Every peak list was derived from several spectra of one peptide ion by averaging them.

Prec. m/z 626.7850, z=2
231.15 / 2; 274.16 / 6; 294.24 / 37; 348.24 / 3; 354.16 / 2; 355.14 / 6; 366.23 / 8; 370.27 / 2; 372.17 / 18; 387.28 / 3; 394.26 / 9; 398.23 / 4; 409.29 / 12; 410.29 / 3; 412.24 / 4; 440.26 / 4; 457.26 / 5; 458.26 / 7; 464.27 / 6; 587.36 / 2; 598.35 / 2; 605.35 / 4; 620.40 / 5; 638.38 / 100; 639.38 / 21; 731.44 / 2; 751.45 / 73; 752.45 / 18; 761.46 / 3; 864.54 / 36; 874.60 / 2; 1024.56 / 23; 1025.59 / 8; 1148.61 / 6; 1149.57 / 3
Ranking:
* NNC(cam)LIGGDDFK | very strong, 99%
Modifications: carbamidomethylation on C3
Theoretical neutral mass: 1251.5554 Da
Intensity explained: 80%
Bonds covered: 6 of 10
Taxon: Zea mays
Matched peaks: y2 (294.24); y3 (409.29); y6 (638.38); y7 (751.45); y8 (864.54); y9 (1024.56); y6-H2O (620.40); b3-NH3 (372.17); b5-NH3 (598.35); a5 (587.36); y3 M+1 (410.29); y6 M+1 (639.38); y7 M+1 (752.45); y9 M+1 (1025.59)

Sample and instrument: The sample is from Zea mays. Peptides were fragmented with HCD. The fragment scans are low resolution (about ±0.5 m/z).